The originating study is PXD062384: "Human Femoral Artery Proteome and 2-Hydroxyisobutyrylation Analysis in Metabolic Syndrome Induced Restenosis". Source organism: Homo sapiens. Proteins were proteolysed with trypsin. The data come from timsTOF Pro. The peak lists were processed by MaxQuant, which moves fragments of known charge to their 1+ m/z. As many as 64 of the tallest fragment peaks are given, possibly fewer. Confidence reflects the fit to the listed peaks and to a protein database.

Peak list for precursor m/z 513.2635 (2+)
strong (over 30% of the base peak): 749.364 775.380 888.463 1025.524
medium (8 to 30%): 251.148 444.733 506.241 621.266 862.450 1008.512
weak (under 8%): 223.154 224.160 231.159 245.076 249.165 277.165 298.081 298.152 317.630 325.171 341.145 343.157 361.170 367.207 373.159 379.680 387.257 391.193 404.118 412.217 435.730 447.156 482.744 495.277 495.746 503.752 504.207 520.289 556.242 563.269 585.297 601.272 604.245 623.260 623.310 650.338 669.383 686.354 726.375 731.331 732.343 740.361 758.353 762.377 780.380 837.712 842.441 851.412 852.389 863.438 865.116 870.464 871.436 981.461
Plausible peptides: unidentified
Observed mass: 1024.512 Da